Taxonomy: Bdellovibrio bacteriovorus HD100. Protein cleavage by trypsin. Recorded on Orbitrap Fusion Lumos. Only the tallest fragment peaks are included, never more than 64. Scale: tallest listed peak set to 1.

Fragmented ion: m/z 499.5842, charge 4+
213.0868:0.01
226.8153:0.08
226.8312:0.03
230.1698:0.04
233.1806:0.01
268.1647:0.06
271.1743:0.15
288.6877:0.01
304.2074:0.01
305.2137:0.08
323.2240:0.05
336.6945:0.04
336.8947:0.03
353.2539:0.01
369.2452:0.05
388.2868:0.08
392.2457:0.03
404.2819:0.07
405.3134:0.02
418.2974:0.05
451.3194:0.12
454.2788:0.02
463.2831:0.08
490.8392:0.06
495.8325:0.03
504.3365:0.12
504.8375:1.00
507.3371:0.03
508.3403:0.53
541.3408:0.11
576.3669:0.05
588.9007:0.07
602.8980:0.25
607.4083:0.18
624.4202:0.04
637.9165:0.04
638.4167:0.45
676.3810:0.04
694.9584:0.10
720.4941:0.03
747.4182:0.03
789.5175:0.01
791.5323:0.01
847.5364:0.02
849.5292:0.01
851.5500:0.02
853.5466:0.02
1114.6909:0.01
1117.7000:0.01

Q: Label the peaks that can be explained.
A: b4++ 504.8375, y2 508.3403, b7++ 638.4167, b6++ 602.8980, y3 607.4083, y1 451.3194, b8++ 694.9584, cleaved tag 305.2137, b2 463.2831, int PVA 268.1647, b3 576.3669, b1 392.2457, y4 720.4941, b4-H2O++ 495.8325, y5 791.5323, y3++ 304.2074

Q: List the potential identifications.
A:
  [+304.2071]-SALK[+304.2071]PVAIVGK[+304.2071] (confident)

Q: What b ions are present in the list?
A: b1, b2, b3, b4, b6, b7 and b8.

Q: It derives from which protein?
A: Cytosol aminopeptidase (pepA, Q6MK58), residues 268 to 278.

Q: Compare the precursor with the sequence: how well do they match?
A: The calculated m/z equals 499.5841; accordingly, the error equals +0.2 ppm.